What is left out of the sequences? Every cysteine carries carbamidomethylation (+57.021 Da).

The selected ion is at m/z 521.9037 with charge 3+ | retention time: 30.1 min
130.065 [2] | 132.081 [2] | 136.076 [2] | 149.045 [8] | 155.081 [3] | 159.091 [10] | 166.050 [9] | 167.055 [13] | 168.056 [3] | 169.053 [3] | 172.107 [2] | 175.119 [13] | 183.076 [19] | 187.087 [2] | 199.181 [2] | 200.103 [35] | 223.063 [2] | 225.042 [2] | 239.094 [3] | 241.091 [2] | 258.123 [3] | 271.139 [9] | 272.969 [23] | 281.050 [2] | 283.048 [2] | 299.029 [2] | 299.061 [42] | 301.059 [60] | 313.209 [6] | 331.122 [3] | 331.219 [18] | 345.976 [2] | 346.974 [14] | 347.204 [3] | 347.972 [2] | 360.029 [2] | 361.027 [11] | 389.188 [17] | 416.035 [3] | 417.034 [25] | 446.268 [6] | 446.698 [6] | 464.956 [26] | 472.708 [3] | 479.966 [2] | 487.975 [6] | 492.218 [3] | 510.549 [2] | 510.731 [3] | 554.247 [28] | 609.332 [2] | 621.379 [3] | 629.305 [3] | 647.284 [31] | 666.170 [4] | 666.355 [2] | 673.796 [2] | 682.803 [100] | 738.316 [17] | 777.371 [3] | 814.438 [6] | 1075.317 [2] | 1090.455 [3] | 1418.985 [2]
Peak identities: 175.119 [y1 +R] | 331.219 [y2 +R] | 777.371 [y6] | 389.188 [y6(2+)] | 446.698 [y7(2+) +D] | 510.731 [y8(2+) +Q] | 554.247 [y9(2+) +S] | 647.284 [y10(2+) +W] | 682.803 [y11(2+) +A] | 200.103 [b2 +AQ] | 271.139 [b3 +A] | 313.209 [y2-H2O] | 629.305 [y5-NH3] | 1090.455 [y9-NH3] | 673.796 [y11-H2O(2+)] | 738.316 [y12-NH3(2+)] | 183.076 [b2-NH3] | 172.107 [a2] | 258.123 [int AW] | 331.122 [int SQD] | 159.091 [immonium W]
Peptide call: AQAWSQDMAEDRR, 99%
PTMs: none; Chemical formula: C63H98N22O23S; Calculated mass: 1562.6896 Da; Intensity explained: 51%; Species: Homo sapiens; Precursor neutral mass: 1562.689 Da

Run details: Taxon: Homo sapiens. The proteins underwent trypsin digestion. The method of fragmentation was HCD.